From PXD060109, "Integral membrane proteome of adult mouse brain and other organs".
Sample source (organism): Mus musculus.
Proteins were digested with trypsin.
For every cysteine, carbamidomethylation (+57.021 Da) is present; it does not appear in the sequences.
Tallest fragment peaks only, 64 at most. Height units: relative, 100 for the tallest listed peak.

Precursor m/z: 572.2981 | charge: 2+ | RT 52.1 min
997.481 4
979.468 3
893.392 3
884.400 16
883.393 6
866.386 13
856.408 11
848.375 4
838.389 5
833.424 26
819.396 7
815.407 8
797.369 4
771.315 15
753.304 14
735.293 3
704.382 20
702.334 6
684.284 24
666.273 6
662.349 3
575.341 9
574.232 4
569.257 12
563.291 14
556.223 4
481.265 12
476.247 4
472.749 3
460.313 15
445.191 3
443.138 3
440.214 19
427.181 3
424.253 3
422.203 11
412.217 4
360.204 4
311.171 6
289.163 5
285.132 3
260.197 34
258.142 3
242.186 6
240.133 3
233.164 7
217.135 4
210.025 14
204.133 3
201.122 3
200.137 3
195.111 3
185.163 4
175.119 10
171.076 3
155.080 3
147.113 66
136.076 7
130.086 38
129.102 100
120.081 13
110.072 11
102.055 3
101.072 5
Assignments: y1+ +K = 147.11, y2+ +I = 260.20, y4+ +SI = 460.31, y5+ +D = 575.34, y6+ +E = 704.38, y7+ +E = 833.42, y8++ +K = 481.27, b3+ +[Gln->pyro-Glu]-QAK = 311.17, b4+ +E = 440.21, b5+ +E = 569.26, b5++ = 285.13, b6+ +D = 684.28, b7+ +S = 771.32, b8+ +I = 884.40, b9+ +I = 997.48, y1-H2O+ = 129.10, y1-NH3+ = 130.09, y2-H2O+ = 242.19, y7-H2O+ = 815.41, y8-NH3++ = 472.75, b4-H2O+ = 422.20, b6-H2O+ = 666.27, b7-H2O+ = 753.30, b8-H2O+ = 866.39, b9-H2O+ = 979.47, a2+ = 155.08, a4+ = 412.22, a8+ = 856.41, precursor-H2O++ = 563.29, AK internal = 200.14, SI internal = 201.12, EDSI internal = 445.19, imm Q = 101.07, imm E = 102.06
Match: [Gln->pyro-Glu]-QAKEEDSIIK 0.99
Explained intensity: 77%
Bonds covered: 8 of 9
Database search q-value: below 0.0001
Precursor neutral mass: 1142.582 Da
Order taken from the database: Q1-A2